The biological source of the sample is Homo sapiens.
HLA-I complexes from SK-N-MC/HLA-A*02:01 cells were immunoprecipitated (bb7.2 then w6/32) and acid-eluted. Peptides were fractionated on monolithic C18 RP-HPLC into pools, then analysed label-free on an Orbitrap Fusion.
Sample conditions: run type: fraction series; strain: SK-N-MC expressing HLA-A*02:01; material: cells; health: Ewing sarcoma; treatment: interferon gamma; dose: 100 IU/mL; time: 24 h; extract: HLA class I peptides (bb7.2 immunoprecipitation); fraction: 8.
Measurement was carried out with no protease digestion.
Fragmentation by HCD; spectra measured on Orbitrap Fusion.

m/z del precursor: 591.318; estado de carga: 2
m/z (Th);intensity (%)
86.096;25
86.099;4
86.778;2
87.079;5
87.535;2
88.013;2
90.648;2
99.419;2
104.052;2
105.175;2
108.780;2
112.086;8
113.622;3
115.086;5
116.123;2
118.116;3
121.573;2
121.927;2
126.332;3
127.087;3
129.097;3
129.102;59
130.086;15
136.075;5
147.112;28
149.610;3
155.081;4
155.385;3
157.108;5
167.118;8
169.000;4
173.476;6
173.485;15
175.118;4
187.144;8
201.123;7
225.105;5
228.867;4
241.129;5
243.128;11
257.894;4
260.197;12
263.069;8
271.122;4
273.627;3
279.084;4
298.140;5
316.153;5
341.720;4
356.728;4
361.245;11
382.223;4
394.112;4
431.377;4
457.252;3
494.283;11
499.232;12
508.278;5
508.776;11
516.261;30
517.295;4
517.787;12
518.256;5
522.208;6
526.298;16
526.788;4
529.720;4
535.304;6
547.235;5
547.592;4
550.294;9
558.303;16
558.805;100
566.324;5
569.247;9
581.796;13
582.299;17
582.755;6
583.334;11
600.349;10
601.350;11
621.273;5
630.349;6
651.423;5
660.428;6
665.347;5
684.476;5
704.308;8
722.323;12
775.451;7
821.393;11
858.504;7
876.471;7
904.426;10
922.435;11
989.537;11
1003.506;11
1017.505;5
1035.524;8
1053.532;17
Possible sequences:
1) KMM(+15.99)DVTVTIK [moderate, 80%]
2) KM(+15.99)MDVTVTIK [very weak, 20%]
Observed mass: 1180.621 Da
Fragment assignments under the best match:
ion	m/z
immonium L/I	86.096
immonium M	104.052
y1-H2O	129.102
y1-NH3	130.086
y1	147.112
y2	260.197
DVT-H2O internal	298.140
DVT internal	316.153
y3	361.245
MM(+15.99)D internal	394.112
b9++	518.256
b4	522.208
b5	621.273
y6	660.428
b6-H2O	704.308
b6	722.323
y7	775.451
b7	821.393
b8-H2O	904.426
b8	922.435
y9-CH4SO	989.537
b9-H2O	1017.505
b9	1035.524
y9	1053.532